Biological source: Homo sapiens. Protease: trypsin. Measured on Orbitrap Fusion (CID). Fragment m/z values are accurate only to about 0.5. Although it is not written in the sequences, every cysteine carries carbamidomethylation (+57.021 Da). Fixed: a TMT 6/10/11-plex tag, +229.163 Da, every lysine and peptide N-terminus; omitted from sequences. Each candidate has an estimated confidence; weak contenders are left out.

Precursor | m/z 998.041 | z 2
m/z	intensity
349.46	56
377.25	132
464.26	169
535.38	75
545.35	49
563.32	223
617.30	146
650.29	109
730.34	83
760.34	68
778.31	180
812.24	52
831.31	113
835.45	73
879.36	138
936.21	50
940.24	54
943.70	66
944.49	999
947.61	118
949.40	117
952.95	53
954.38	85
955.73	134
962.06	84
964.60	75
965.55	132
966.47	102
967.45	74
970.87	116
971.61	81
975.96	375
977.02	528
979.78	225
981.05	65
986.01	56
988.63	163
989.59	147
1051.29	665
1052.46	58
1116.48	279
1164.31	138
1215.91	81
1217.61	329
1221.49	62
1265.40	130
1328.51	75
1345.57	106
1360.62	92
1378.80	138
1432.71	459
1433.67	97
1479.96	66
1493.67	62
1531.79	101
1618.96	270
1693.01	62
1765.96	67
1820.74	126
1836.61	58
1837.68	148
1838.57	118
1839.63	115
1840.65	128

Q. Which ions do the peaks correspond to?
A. 617.30 -> y5, 730.34 -> y6, 831.31 -> y7, 944.49 -> y8, 1116.48 -> y10, 1217.61 -> y11, 1345.57 -> y12, 1432.71 -> y13, 1531.79 -> y14, 1618.96 -> y15, 377.25 -> b1, 464.26 -> b2, 563.32 -> b3, 650.29 -> b4, 778.31 -> b5, 879.36 -> b6, 936.21 -> b7, 1051.29 -> b8, 1265.40 -> b10, 1378.80 -> b11, 1479.96 -> b12, 1693.01 -> b14, 1820.74 -> b15, 1328.51 -> y12-NH3, 545.35 -> b3-H2O, 760.34 -> b5-H2O, 1360.62 -> b11-H2O, 535.38 -> a3, 1052.46 -> b8+i, 1433.67 -> y13+i

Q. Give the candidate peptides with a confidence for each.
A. {"FSVSQTGDLTITNVQR": "99%"}